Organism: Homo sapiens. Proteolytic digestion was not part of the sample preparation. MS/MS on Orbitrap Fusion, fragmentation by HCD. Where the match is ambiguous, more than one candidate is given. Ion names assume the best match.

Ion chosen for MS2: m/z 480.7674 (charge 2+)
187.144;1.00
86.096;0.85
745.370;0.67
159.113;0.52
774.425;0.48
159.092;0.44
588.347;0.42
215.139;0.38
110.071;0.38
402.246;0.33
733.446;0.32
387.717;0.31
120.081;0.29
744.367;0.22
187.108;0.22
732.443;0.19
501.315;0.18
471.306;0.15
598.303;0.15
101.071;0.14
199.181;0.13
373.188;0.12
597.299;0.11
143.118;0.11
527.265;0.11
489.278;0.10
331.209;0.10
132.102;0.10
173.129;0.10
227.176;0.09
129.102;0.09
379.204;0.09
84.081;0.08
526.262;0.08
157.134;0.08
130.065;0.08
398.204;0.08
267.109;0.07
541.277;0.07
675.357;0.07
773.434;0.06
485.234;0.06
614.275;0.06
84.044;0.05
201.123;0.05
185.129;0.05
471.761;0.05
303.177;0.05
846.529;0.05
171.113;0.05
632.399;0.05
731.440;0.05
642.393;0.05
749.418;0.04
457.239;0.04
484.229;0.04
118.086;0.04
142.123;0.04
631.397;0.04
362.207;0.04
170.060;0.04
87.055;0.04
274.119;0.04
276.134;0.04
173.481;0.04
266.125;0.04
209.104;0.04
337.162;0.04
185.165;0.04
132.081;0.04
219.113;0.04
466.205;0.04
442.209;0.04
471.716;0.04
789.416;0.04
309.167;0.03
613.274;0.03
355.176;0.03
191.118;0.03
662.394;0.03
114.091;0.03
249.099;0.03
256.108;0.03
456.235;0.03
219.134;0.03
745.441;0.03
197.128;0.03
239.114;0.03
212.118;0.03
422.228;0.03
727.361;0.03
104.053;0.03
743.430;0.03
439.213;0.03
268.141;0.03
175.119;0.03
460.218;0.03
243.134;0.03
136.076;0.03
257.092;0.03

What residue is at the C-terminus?
V (valine).

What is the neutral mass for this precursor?
By the relation M = (m/z − 1.00728) × 2, M is 959.520 Da.

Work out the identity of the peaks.
118.09 y(1), 331.21 y(3), 402.25 y(4), 501.32 y(5), 588.35 y(6), 774.43 y(7), 387.72 y(7)^2, 187.11 b(2), 373.19 b(3), 460.22 b(4), 422.23 b(8)^2, 379.20 y(7)-17^2, 355.18 b(3)-18, 442.21 b(4)-18, 541.28 b(5)-18, 159.11 a(2), 471.76 prec-18^2, 159.09 imm W

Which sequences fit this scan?
SVWSVAGRV
Match confidence: 0.99
Apparently also in the isolation window: TLFAGAHEL [z=2] - 132.10 y(1), 215.14 b(2), 362.21 b(3), 398.20 y(3), 526.26 y(5), 597.30 y(6), 744.37 y(7)